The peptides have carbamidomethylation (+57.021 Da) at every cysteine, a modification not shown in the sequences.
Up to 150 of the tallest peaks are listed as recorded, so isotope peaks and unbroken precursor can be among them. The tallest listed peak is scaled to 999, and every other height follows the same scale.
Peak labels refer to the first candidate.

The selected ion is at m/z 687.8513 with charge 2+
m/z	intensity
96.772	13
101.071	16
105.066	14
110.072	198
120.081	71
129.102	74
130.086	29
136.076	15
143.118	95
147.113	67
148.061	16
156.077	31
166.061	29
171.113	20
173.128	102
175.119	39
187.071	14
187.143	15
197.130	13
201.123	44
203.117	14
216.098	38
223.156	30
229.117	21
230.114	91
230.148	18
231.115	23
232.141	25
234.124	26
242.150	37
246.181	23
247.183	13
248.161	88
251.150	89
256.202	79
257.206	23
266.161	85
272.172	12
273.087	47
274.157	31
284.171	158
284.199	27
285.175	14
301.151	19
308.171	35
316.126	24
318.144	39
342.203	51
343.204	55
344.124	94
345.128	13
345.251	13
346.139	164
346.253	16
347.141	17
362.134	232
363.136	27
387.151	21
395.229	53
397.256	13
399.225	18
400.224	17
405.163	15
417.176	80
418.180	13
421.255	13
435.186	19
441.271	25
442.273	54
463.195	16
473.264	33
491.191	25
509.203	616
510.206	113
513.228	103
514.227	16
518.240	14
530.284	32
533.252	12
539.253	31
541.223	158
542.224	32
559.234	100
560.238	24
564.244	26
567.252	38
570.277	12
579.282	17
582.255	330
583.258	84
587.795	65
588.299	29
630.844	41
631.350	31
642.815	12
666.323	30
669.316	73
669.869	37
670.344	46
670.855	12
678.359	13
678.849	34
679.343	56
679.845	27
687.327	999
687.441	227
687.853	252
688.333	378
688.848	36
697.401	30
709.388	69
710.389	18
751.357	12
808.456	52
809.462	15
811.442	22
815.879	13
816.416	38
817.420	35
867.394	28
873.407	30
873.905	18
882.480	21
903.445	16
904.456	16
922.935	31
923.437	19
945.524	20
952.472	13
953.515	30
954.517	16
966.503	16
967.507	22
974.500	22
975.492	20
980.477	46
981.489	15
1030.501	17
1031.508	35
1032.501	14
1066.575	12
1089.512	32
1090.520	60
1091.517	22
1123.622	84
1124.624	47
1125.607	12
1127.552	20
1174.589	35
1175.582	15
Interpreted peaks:
- imm. H, 110.07
- imm. F, 120.08
- y(1)-18, 129.10
- y(1)-17, 130.09
- y(1), 147.11
- a(2), 173.13
- b(2), 201.12
- y(2)-18, 230.15
- y(2), 248.16
- int. VSN, 301.15
- y(3), 395.23
- y(8)(2+), 473.26
- y(9)(2+), 530.28
- b(5), 567.25
- y(10)-17(2+), 579.28
- y(10)(2+), 587.80
- y(10)(2+) iso1, 588.30
- b(6), 666.32
- prec-18(2+), 678.85
- prec-17(2+), 679.34
- prec-17(2+) iso1, 679.85
- prec(2+), 687.85
- y(6), 709.39
- y(6) iso1, 710.39
- y(7), 808.46
- y(7) iso1, 809.46
- b(8), 867.39
- y(8), 945.52
- b(9), 980.48
- b(9) iso1, 981.49
- b(10), 1127.55
- y(10), 1174.59
Likeliest peptide: TVDNHVSNIFTK
Confidence in the match: 90%
Mods: none | Elemental formula: C60H95N17O20 | Backbone bonds with an ion: 9 of 11 | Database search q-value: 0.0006

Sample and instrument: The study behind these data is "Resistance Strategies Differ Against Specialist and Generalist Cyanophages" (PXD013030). Sample conditions: organism: Synechococcus; treatment: cyanophage infection. The proteins had been digested by trypsin. Instrument and fragmentation method: Q Exactive, HCD.